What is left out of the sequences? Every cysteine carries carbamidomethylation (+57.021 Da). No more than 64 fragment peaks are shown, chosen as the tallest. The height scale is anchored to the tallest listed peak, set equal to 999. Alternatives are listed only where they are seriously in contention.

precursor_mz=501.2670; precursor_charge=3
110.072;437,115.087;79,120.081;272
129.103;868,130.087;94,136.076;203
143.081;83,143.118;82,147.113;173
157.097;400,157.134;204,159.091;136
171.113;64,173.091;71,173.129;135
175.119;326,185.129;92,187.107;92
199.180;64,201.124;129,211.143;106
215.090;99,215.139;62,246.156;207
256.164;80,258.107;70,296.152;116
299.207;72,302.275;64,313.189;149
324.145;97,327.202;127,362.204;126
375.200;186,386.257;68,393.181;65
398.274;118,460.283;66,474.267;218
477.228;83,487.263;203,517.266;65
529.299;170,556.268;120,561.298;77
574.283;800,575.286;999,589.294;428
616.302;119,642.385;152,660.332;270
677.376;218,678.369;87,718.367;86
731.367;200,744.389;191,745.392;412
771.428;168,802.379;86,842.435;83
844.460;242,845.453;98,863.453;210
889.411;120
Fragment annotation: y1 +R at 175.12; y2 +A at 246.16; y3 +E at 375.20; y4 +V at 474.27; y5 +D at 589.29; y6 +A at 660.33; y7 +A at 731.37; b5 at 529.30; b6 +L at 642.39; b7 +E at 771.43
Rank 1: KLSEALEAADVEAR (prob. 99%)
PTMs: none
Formula: C63H108N18O24
Mass error: +0.5 ppm
Bonds covered: 9 of 13
Protein match: CbbX protein (cbbX, D8LPQ0)
Position in protein: 71-84
Species: Ectocarpus siliculosus
Precursor neutral mass: 1500.779 Da
Stretches of unproven order: K1-A5

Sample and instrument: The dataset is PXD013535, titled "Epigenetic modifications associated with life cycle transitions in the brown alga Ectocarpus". The analysed material came from Ectocarpus siliculosus. Experimental condition: strain: Ec32; material: histones from isolated nuclei; extract: acid-extracted histones, SDS-PAGE gel band, protease digest. Digestion was done with trypsin. Acquisition: HCD on Q Exactive HF-X.